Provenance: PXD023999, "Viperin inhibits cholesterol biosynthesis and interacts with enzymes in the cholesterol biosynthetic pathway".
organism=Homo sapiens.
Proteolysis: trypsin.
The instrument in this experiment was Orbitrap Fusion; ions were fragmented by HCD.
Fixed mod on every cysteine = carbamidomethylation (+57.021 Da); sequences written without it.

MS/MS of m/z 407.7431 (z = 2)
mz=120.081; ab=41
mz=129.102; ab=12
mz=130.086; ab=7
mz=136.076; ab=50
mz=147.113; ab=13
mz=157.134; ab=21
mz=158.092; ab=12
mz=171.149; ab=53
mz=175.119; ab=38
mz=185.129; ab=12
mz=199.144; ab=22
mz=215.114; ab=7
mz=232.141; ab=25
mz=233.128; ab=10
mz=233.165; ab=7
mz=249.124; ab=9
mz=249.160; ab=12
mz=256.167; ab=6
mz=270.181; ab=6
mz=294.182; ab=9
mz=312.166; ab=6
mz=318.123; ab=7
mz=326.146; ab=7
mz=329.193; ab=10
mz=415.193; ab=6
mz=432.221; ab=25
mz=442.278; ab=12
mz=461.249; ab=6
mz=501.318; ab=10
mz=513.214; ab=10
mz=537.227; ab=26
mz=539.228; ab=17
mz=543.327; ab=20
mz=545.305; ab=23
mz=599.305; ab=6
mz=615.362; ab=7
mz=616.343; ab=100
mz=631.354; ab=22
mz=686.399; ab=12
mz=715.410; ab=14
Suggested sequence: VVALAEGR
Est. probability: 0.99
Mods: none; Calculated monoisotopic mass: 813.4709 Da; Error: +1.0 ppm; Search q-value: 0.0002; Protein: ADP-ribosylation factor GTPase-activating protein 1 (ARFGAP1, Q8N6T3); Residues: 115-122; Taxon: Homo sapiens; Residues the ladder does not order: A5-E6
Peak annotations:
157.134,AL-CO internal
158.092,y(1)-NH3
171.149,a(2)
175.119,y(1)
185.129,AL internal
199.144,b(2)
215.114,y(2)-NH3
232.141,y(2)
256.167,ALA internal
270.181,b(3)
415.193,y(4)-NH3
432.221,y(4)
545.305,y(5)
616.343,y(6)
715.410,y(7)